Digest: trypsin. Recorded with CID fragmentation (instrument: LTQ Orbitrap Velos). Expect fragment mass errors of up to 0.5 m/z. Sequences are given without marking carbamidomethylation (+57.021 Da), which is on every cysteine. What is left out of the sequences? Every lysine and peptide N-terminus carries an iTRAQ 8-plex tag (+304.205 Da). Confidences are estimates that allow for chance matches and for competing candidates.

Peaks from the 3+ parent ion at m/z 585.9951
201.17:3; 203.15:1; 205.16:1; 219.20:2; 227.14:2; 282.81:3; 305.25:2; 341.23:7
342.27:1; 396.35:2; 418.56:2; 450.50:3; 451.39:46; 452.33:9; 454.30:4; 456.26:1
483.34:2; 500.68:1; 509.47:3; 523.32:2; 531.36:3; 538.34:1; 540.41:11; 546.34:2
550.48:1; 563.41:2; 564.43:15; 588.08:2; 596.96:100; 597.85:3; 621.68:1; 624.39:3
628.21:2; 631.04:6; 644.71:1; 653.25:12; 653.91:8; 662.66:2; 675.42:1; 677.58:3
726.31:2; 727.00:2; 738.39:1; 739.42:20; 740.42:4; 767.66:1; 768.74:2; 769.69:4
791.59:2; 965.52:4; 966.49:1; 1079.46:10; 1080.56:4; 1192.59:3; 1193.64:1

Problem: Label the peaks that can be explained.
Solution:
- 451.39: y1 +K
- 564.43: y2 +I
- 282.81: y2(2+)
- 677.58: y3 +I
- 791.59: y4 +N
- 396.35: y4(2+)
- 509.47: y6(2+) +PE
- 624.39: b3 +M[+15.9949]AT
- 739.42: b4 +D
- 965.52: b6 +PE
- 1079.46: b7 +N
- 540.41: b7(2+)
- 1192.59: b8 +I
- 596.96: b8(2+)
- 531.36: b7-H2O(2+)
- 653.25: y9(2+) or b9(2+)
- 740.42: b4 13C
- 966.49: b6 13C
- 1080.56: b7 13C
- 1193.64: b8 13C

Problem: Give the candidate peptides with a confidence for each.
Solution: M[+15.9949]ATDPENIIK
Assignment confidence: almost certain, 99%

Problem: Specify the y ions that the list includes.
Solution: y1, y2, y3, y4 and y6.

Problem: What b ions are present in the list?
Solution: b3, b4, b6, b7 and b8.